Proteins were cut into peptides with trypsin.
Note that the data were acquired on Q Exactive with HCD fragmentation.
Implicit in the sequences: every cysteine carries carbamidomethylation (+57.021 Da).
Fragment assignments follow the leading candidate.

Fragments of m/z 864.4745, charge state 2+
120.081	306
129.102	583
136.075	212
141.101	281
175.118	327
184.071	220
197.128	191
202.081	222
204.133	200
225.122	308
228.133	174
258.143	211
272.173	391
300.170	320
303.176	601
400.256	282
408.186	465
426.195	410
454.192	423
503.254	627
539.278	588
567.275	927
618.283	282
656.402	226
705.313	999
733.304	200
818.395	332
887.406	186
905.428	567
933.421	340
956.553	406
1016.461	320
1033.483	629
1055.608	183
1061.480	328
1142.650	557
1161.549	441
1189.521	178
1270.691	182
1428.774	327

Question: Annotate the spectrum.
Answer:
- 175.118: y1+ +R
- 272.173: y2+ +P
- 656.402: y6+
- 956.553: y9+ +NSV
- 1055.608: y10+ +V
- 1142.650: y11+ +S
- 1270.691: y12+ +Q
- 1428.774: y14+ +SA
- 300.170: b2+ +LW

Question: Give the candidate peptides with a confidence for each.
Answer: LWSAQSVNSVSLALPR (almost certain, 99%)

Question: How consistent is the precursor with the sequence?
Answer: Using the theoretical m/z of 864.4756, one obtains an error of -1.3 ppm.

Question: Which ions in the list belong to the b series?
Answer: b2.

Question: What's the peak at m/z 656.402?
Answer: The peak at m/z 656.402 comes from y6+, that is, the last 6 residues (SLALPR), charge 1+.